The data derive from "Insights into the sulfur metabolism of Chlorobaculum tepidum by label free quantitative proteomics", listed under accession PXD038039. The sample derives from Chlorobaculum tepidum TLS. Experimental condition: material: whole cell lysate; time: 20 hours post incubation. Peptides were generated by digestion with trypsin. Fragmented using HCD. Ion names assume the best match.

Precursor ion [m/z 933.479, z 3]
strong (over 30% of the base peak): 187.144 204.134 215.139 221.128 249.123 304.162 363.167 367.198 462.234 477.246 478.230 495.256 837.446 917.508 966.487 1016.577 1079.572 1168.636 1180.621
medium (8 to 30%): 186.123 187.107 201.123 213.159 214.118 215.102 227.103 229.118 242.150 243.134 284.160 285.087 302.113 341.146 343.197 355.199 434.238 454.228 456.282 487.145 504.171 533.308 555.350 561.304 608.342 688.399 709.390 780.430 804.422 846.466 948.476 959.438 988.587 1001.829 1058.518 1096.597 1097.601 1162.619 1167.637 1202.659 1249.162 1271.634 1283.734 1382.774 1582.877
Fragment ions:
  204.13 y2 +GK
  367.20 y3 +Y
  495.26 y4 +Q
  608.34 y5 +L
  709.39 y6 +T
  355.20 y6++
  780.43 y7 +A
  837.45 y8 +G
  966.49 y9 +E
  1079.57 y10 +I
  1180.62 y11 +T
  249.12 b2 +TF
  363.17 b3 +N
  462.23 b4 +V
  561.30 b5 +V
  804.42 b7 +KD
  917.51 b8 +L
  1016.58 b9 +V
  1202.66 b10 +W
  186.12 y2-H2O
  187.11 y2-NH3
  477.25 y4-H2O
  478.23 y4-NH3
  948.48 y9-H2O
  1162.62 y11-H2O
  221.13 a2
  434.24 a4
  533.31 a5
  988.59 a9
  187.14 internal TI-CO
  201.12 internal VT
  213.16 internal LV
  214.12 internal NV
  215.10 internal DV
  215.14 internal TI
  229.12 internal DL
  242.15 internal LQ
  243.13 internal IE
  302.11 internal WD
  343.20 internal VKD
  456.28 internal VKDL
  504.17 internal WDSD
Call: TFNVVKDLVWDSDVTIEGATLQYGK (confident)
Formula: C127H196N30O41; Calculated mass: 2797.4174 Da; Matched intensity: 75%; Protein: Porin domain-containing protein (CT0893, Q8KE01); Protein positions: 152-176; Observed mass: 2797.415 Da